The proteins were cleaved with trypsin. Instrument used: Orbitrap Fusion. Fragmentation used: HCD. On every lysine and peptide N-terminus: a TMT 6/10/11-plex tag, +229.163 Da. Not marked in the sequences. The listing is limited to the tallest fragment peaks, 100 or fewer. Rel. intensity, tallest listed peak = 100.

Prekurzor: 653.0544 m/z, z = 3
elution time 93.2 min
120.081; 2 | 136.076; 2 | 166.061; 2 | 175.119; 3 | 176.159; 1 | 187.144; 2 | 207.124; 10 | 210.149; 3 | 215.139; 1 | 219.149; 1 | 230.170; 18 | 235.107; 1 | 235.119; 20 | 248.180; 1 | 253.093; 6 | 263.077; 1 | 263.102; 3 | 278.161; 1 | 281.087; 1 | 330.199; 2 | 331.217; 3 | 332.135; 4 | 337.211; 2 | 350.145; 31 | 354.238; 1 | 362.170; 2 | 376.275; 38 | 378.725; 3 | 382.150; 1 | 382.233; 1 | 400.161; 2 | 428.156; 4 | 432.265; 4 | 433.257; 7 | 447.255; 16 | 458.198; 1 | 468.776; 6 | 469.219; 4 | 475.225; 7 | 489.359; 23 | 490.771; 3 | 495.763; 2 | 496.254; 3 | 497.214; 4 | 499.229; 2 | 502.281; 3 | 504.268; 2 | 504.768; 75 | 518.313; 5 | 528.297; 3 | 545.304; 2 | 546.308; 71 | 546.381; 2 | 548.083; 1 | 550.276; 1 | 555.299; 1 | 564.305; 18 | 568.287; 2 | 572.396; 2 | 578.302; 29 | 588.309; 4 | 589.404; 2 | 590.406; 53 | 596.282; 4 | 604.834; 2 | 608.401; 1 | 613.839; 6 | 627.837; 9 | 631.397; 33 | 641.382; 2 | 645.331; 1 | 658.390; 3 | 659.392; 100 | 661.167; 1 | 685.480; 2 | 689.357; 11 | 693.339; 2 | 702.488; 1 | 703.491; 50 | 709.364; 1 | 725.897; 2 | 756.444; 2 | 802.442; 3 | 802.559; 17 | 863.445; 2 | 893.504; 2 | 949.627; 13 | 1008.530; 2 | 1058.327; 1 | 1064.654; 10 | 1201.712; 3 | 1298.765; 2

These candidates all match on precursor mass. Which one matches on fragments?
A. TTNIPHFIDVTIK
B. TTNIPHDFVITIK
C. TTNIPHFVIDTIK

B, that is, TTNIPHDFVITIK. Count of matched b and y ions: 13 for A, 20 for B and 13 for C.

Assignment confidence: near certain, 99%
Peak assignments:
659.392,b4
504.768,b7++
546.308,b3
590.406,y3
703.491,y4
376.275,y1
631.397,a4
350.145,PHD internal
578.302,b8++
489.359,y2
235.119,PH internal
230.170,whole tag
802.559,y5
447.255,b6++
949.627,y6
1064.654,y7
207.124,PH-CO internal
627.837,b9++
253.093,HD internal
518.313,a3
497.214,PHDF internal
432.265,b2
596.282,PHDFV internal
496.254,b7-NH3++
263.102,DF internal
1201.712,y8
331.217,b1
528.297,b3-H2O
187.144,IT-CO internal
362.170,DFV internal
756.444,b5
725.897,b11-H2O++
120.081,F immonium
572.396,y3-H2O
400.161,HDF internal
495.763,b7-H2O++
893.504,b6
685.480,y4-H2O
1298.765,y9
641.382,b4-H2O
499.229,HDFV internal
1008.530,b7
235.107,DF-CO internal
215.139,IT internal
709.364,PHDFVI internal